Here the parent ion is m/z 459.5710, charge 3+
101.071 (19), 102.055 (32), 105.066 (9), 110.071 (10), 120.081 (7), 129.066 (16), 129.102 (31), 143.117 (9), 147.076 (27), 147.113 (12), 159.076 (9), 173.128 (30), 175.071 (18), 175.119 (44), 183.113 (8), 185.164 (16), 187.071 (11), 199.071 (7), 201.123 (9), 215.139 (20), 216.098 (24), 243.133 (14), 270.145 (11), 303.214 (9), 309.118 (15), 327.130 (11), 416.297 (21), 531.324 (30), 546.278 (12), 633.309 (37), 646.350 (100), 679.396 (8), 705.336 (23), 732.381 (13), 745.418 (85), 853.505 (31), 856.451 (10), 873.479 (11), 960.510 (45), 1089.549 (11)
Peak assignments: 175.119 is y1 | 303.214 is y2 | 416.297 is y3 | 531.324 is y4 | 646.350 is y5 | 745.418 is y6 | 873.479 is y7 | 960.510 is y8 | 1089.549 is y9 | 175.071 is b2 | 856.451 is y7-NH3 | 270.145 is b3-H2O | 147.076 is a2 | 173.128 is internal-SL-CO | 183.113 is internal-SL-H2O | 201.123 is internal-SL | 215.139 is internal-LE-CO | 216.098 is internal-SQ | 243.133 is internal-LE | 101.071 is imm Q | 102.055 is imm E
Candidate: SSLESQVDDLKR
Reliability: 99%
PTMs: none
Molecular formula: C56H97N17O23
Calculated monoisotopic mass: 1375.6943 Da
Share of listed intensity explained: 67%
Bond coverage: 10 of 11
Measured neutral mass: 1375.691 Da
Residues the ladder does not order: none

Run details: Species of origin: Schistosoma mansoni. Experimental condition: material: esophageal fragment of adult worm; time: adult, 45 days after mouse infection. Enzyme: trypsin. The spectra were recorded on Q Exactive HF.